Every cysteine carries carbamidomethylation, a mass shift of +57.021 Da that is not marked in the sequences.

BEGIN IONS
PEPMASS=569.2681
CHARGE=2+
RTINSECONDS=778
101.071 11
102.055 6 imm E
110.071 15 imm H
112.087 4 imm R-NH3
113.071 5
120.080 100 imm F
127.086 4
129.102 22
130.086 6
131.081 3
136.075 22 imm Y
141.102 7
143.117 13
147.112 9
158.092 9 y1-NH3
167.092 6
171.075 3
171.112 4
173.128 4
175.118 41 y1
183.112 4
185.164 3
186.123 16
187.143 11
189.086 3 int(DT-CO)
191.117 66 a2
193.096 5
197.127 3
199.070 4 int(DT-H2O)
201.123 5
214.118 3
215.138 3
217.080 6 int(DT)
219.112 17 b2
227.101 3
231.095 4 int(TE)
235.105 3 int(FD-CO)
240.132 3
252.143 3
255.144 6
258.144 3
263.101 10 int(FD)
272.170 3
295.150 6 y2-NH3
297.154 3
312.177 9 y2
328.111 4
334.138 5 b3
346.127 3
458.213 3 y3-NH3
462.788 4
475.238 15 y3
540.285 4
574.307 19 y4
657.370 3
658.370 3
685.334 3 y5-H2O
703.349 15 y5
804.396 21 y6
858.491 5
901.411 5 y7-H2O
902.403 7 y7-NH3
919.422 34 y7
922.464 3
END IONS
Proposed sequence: AFDTEVYHR, 99%
Modifications: none
Explained intensity: 69%
Neutral mass: 1136.522 Da
Residues the ladder does not order: A1-F2

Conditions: The protein sample was treated with trypsin for digestion. Data were collected with HCD fragmentation on Q Exactive HF.